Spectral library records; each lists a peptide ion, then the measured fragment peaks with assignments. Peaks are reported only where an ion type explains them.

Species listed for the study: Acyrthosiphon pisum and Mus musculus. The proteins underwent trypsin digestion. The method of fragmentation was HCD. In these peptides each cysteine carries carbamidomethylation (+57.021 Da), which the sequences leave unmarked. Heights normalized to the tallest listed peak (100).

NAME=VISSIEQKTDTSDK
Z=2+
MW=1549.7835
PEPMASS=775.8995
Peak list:
129.102(18.05) (y1-18)
130.086(8.59) (y1-17)
147.113(13.17) (y1)
173.128(9.34) (int(IS-28))
185.165(100.00) (a2)
201.123(7.57) (int(IS))
213.160(40.72) (b2)
262.140(10.21) (y2)
270.145(17.71) (int(ISS-18))
282.181(6.57) (b3-18)
288.156(6.16) (int(ISS))
300.192(8.20) (b3)
349.172(9.65) (y3)
369.213(15.30) (b4-18)
417.198(7.76) (int(SSIE))
450.219(22.66) (y4)
517.242(6.97) (y9-18(2+))
565.246(11.21) (y5)
582.791(6.73) (y10(2+))
626.308(7.10) (y11(2+))
648.283(8.61) (y6-18)
666.294(36.94) (y6)
669.823(24.63) (y12(2+))
726.365(7.36) (y13(2+))
794.389(28.17) (y7)
904.437(7.20) (y8-18)
905.428(14.51) (y8-17)
922.448(18.62) (y8)
1033.479(17.14) (y9-18)
1051.490(44.41) (y9)
1164.574(13.92) (y10)
1251.606(17.30) (y11)
1320.628(11.64) (y12-18)
1338.639(61.33) (y12)
Conf.: 0.99

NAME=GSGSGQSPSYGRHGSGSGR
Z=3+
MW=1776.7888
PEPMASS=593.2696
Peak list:
117.066(13.01) (a2)
127.050(7.86) (b2-18)
145.061(16.05) (b2)
175.119(5.47) (y1)
184.072(12.29) (b3-18)
186.087(7.29) (int(GQ))
271.104(4.47) (b4-18)
273.119(4.63) (int(SGQ))
435.718(6.32) (y9(2+))
517.250(8.24) (y10(2+))
520.247(7.58) (y6)
560.766(15.42) (y11(2+))
600.287(7.70) (y12-18(2+))
600.779(19.98) (y12-17(2+))
609.292(100.00) (y12(2+))
643.803(7.95) (y13-18(2+))
644.297(10.64) (y13-17(2+))
652.808(75.44) (y13(2+))
657.306(14.65) (y7)
708.325(9.99) (y14-17(2+))
716.837(14.28) (y14(2+))
736.836(10.28) (y15-17(2+))
745.348(37.38) (y15(2+))
788.863(12.94) (y16(2+))
808.863(4.53) (y17-17(2+))
817.375(16.56) (y17(2+))
853.402(4.96) (y9-17)
1103.496(4.65) (b12-18)
1200.550(4.74) (y12-17)
Conf.: 0.99